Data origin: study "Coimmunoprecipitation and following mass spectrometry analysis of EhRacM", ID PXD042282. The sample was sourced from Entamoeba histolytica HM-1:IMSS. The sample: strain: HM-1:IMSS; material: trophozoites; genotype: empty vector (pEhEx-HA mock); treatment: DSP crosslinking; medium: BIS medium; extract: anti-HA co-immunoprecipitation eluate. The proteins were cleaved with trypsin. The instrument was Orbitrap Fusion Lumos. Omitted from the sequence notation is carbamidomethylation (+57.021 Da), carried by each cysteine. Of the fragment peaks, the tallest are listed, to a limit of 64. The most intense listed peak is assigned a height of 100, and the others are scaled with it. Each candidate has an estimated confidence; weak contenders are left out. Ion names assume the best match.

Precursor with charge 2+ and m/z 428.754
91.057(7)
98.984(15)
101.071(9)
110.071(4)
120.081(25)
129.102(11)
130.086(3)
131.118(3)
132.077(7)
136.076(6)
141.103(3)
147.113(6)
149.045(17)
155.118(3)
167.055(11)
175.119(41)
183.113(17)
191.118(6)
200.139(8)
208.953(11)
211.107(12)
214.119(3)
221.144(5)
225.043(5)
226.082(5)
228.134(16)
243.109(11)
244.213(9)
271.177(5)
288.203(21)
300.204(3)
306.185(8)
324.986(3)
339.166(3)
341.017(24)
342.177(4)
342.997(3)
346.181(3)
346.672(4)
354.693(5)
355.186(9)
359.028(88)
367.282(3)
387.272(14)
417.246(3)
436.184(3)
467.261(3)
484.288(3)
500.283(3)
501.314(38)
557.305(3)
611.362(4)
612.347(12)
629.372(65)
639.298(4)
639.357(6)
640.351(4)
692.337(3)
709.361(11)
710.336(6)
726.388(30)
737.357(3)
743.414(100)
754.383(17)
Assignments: 175.119 (y1 +R) | 288.203 (y2 +I) | 387.272 (y3 +V) | 501.314 (y4 +N) | 629.372 (y5 +Q) | 743.414 (y6 +N) | 228.134 (b2 +IN) | 271.177 (y2-NH3) | 484.288 (y4-NH3) | 612.347 (y5-NH3) | 726.388 (y6-NH3) | 211.107 (b2-NH3) | 339.166 (b3-NH3) | 200.139 (a2) | 214.119 (internal-NV) | 243.109 (internal-NQ) | 342.177 (internal-QNV) | 101.071 (Imm-Q)
Rank 1: INQNVIR
Estimated probability: 99%
Formula: C36H65N13O11
Theoretical neutral mass: 855.4926 Da
Protein match: V-type proton ATPase subunit (EHI_106350, C4M399)
Neutral mass: 855.493 Da
Order not fixed by the main ion series: none